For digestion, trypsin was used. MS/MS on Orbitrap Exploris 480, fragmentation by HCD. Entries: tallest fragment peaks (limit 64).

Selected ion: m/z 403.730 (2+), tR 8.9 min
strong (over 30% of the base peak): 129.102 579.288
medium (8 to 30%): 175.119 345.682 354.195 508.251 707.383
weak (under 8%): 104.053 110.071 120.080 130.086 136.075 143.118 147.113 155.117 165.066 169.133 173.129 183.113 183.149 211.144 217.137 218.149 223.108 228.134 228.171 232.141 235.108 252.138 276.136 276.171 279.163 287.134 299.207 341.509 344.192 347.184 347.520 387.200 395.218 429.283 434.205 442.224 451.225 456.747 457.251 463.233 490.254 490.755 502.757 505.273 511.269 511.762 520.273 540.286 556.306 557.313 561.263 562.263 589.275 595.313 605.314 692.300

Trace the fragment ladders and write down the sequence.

Charge 2+ and m/z 403.730 put the neutral mass of the precursor at 805.445 Da.

y ladder, read from the C-terminal end, beginning with water plus a proton (19.018):
y1 175.119: +156.101 = R
y3 451.225: +276.106 = a gap that may be E + F (this step gives no order)
y4 508.251: +57.026 = G
y5 579.288: +71.037 = A
y6 707.383: +128.095 = K
Interval from the last y ion to the full peptide (MH+): 99.07 = V

b series from the N-terminal end, starting value H+ (1.007):
b2 228.171: +227.164 = a gap that may be K + V (this step gives no order)
b3 299.207: +71.036 = A

So far the sequence reads VKAG{276.106}R, with masses in place of the unread parts.

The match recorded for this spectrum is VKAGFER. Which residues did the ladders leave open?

FE weighs 276.111, for the gap of 276.106.
Peptide mass: 805.445 Da (calculated).

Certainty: secure, 99%
Explained peaks:
ion	m/z
y(5)	579.288
y(6)++	354.195
y(4)	508.251
y(6)	707.383
y(1)	175.119
y(6)-NH3++	345.682
y(5)-NH3	562.263
b(2)	228.171
b(3)	299.207
y(3)	451.225
y(2)-NH3	287.134
immonium F	120.080
b(2)-NH3	211.144
y(3)-NH3	434.205
parent-NH3++	395.218
internal-AGF	276.136